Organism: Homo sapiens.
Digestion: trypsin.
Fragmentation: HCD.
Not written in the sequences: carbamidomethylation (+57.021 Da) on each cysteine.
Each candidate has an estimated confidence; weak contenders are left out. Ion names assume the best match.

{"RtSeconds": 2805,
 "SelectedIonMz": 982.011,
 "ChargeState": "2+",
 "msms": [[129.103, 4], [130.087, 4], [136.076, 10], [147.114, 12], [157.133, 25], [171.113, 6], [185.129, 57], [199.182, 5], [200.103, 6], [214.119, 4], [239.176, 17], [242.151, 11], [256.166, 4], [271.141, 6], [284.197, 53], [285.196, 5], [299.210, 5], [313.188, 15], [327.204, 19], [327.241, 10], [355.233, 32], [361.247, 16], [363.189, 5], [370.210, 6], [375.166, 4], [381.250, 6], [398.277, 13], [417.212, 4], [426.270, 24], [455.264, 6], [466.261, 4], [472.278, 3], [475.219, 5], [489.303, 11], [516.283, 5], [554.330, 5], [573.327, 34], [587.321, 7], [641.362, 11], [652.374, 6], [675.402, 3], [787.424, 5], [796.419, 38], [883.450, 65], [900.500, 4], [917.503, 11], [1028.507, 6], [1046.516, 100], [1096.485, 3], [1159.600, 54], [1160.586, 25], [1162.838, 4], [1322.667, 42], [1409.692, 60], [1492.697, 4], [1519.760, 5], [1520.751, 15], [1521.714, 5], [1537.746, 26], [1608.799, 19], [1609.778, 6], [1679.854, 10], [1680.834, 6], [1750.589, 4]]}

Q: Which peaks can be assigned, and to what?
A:
1046.516	y9
883.450	y8
1409.692	y12
185.129	b2
1159.600	y10
284.197	b3
1322.667	y11
796.419	y7
355.233	b4
1537.746	y13
157.133	a2
426.270	b5
1608.799	y14
361.247	y3
398.277	a5
147.114	y1
917.503	b9
242.151	internal VAA
489.303	y4
641.362	b7
327.241	a4
136.076	imm Y
1028.507	y9-H2O
652.374	y5
200.103	internal AQ
370.210	internal VAAQ
271.141	internal AAQ
171.113	internal VA
554.330	b6
1519.760	y13-H2O
129.103	y1-H2O
130.087	y1-NH3
472.278	y4-NH3

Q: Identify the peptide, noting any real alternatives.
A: ALVAAQSYLYSGSYQTIK 99%